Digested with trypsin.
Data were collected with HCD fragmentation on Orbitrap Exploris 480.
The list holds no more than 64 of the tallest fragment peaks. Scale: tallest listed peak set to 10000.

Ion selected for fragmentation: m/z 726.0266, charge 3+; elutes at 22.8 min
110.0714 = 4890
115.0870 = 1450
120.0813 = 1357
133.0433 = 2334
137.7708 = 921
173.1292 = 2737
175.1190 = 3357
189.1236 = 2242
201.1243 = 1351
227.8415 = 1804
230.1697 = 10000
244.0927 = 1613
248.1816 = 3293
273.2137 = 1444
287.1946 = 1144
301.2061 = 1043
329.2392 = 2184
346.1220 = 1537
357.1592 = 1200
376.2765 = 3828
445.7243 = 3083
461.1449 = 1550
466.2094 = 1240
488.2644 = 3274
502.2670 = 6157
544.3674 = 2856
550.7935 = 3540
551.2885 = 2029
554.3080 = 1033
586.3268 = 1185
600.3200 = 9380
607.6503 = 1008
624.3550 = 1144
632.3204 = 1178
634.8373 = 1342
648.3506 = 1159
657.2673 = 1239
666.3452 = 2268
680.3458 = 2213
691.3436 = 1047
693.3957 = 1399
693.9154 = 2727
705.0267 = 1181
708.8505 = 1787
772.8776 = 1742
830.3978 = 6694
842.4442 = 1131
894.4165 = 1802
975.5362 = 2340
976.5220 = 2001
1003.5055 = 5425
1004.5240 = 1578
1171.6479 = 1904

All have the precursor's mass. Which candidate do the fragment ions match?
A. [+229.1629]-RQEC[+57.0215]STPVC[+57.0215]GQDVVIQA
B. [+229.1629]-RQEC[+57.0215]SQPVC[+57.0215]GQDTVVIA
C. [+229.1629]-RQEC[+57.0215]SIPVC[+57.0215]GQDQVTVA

C, peptide [+229.1629]-RQEC[+57.0215]SIPVC[+57.0215]GQDQVTVA. Compare the matched b and y ions: 1 for A, 1 for B and 12 for C.

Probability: 0.99
Peak identities: whole tag 230.1697, b8^2 600.3200, b12^2 830.3978, b6^2 502.2670, b6 1003.5055, b7^2 550.7935, b5^2 445.7243, immonium C(cam) 133.0433, y2 189.1236, b9^2 680.3458, b13^2 894.4165, b10^2 708.8505, b11^2 772.8776, C[+57.0215]GQD internal 461.1449, PVC[+57.0215]GQD internal 657.2673, PVC[+57.0215] internal 357.1592, y6 632.3204